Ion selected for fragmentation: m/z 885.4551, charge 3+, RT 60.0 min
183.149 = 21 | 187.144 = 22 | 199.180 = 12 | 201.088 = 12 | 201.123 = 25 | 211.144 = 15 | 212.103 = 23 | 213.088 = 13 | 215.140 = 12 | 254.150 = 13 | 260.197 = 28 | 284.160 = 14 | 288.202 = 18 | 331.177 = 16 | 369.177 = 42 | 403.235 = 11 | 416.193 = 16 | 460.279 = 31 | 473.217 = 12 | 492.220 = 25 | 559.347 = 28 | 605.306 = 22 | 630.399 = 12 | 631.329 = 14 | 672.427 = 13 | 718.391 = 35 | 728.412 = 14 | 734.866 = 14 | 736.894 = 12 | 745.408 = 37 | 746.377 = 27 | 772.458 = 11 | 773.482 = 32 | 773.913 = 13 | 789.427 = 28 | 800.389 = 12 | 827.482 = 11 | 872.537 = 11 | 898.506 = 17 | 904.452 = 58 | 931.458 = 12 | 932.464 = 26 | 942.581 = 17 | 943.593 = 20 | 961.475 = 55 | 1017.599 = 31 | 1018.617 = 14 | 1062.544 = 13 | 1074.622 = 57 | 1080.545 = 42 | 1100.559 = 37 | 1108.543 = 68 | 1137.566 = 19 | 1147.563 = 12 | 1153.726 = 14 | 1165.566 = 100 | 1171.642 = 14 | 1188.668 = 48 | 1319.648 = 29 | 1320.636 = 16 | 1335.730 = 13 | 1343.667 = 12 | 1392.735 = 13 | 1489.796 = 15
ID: RGYDLLADGFGPGFNGPFTIVAEIK
How sure: firm, 99%
Other contenders: none close
Modifications: none; Elemental formula: C124H184N30O35; Monoisotopic mass: 2653.3540 Da; Bond coverage: 17 of 24; Species: Frankia alni; Precursor neutral mass: 2653.343 Da
Ion assignments: {"260.20": "y2", "460.28": "y4", "559.35": "y5", "672.43": "y6", "773.48": "y7", "1017.60": "y9", "1074.62": "y10", "1188.67": "y11", "1335.73": "y12", "1489.80": "y14", "745.41": "y14^2+", "773.91": "y15^2+", "492.22": "b4", "605.31": "b5", "718.39": "b6", "789.43": "b7", "904.45": "b8", "961.48": "b9", "1108.54": "b10", "1165.57": "b11", "1319.65": "b13", "1171.64": "y11-NH3", "736.89": "y14-NH3^2+", "1147.56": "b11-H2O", "1080.55": "a10", "1137.57": "a11", "187.14": "internal TI-CO", "201.09": "internal AE", "212.10": "internal GPG", "215.14": "internal TI", "416.19": "internal PGFN", "473.22": "internal PGFNG"}

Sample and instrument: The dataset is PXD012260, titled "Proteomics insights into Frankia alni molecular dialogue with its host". The sample originates from Frankia alni ACN14a. Recorded for this sample: strain: ACN14a. Cleaved with trypsin. Acquisition was done on Q Exactive.